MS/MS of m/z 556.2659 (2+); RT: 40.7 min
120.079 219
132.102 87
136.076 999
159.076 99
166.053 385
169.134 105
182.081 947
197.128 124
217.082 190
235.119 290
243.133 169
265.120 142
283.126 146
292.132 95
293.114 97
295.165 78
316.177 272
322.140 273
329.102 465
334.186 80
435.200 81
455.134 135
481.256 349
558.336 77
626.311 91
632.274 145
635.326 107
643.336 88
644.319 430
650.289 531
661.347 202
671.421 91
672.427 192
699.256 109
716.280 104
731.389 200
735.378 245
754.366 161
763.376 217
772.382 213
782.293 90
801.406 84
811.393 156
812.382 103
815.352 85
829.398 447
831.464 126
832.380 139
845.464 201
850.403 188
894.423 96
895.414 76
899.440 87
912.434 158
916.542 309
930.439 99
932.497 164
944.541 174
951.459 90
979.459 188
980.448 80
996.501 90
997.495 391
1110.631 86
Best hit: HPVFYQGTY, firm, 99%
Chemical formula: C54H70N12O14; Monoisotopic mass: 1110.5134 Da; Precursor mass error: +3.4 ppm; Explained intensity: 48%; Bond coverage: 7 of 8; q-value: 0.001; Organism: Homo sapiens; Measured neutral mass: 1110.517 Da; Residues whose order the peaks leave open: H1-P2
Peak identities: 182.08 y1, 283.13 y2, 235.12 b2, 334.19 b3, 481.26 b4, 644.32 b5, 772.38 b6, 829.40 b7, 930.44 b8, 265.12 y2-H2O, 322.14 y3-H2O, 316.18 b3-H2O, 626.31 b5-H2O, 754.37 b6-H2O, 811.39 b7-H2O, 812.38 b7-NH3, 912.43 b8-H2O, 801.41 a7, 159.08 int GT, 169.13 int PV-CO, 197.13 int PV, 292.13 int YQ, 120.08 imm(F), 136.08 imm(Y)

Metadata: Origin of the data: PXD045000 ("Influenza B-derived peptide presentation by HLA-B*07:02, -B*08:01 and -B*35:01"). Sampled organism(s): Homo sapiens. Conditions of this sample: strain: C1R.B*35:01; material: B-lymphoblastoid cells; genotype: transfected with HLA-B*35:01; treatment: uninfected; extract: HLA class I peptides immunopurified with W6/32 antibody; fraction: pool 6. A protease was not used on the sample before the peptides were measured. Recorded on Q Exactive.